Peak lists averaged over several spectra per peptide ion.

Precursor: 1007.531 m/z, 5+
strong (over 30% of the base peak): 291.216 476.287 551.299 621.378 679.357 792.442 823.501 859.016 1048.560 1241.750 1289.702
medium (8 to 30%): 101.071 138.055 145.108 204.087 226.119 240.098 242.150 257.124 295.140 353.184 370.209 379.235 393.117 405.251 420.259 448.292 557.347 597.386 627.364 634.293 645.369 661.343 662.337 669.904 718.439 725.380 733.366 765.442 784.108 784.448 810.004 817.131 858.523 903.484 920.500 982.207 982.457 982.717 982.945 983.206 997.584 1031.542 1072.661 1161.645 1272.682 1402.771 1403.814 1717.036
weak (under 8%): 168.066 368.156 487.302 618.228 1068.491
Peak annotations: y1 +K(itraq4) at 291.216, y2 +E at 420.259, y3 +M at 551.299, y4 +Q at 679.357, y5 +L at 792.442, y6 +Q at 920.500, y7 +Q at 1048.560, y8 +L at 1161.645, y9 +Q at 1289.702, b3 +(itraq4)-ITQ at 487.302, b5 +SA at 645.369, b8 2+ +PVK(itraq4) at 557.347, b9 +Q at 1241.750, b9 2+ at 621.378, b10 2+ +P at 669.904, b13 2+ +PPL at 823.501, b14 +A at 1717.036, b14 2+ at 859.016, y4-H2O at 661.343, y4-NH3 at 662.337, y7-NH3 at 1031.542, y9-NH3 at 1272.682, b5-H2O at 627.364, internal QP at 226.119, internal QI at 242.150, internal QQ at 257.124, internal QQI at 370.209, internal PPLA at 379.235, internal PQS(ph) at 393.117, internal PPPL at 405.251, internal PPPLA at 476.287, internal PVK(itraq4)Q at 597.386, internal PQS(ph)PQ at 618.228, imm. Q at 101.071, intact tag at 145.108
Candidate sequences:
1) (itraq4)-ITQSAPVK(itraq4)QPPPLAPQS(ph)PQGGVLGGGSSNQQQQIQLQQLQMEK(itraq4) | 0.65
2) (itraq4)-ITQSAPVK(itraq4)QPPPLAPQSPQGGVLGGGS(ph)SNQQQQIQLQQLQMEK(itraq4) | 0.10
3) (itraq4)-ITQSAPVK(itraq4)QPPPLAPQSPQGGVLGGGSS(ph)NQQQQIQLQQLQMEK(itraq4) | 0.10
Protein match: Transcriptional coactivator YAP1 (Yap1, P46938)
Organism: Mus musculus

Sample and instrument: In terms of species, the sample is from Mus musculus. Fragmentation | HCD.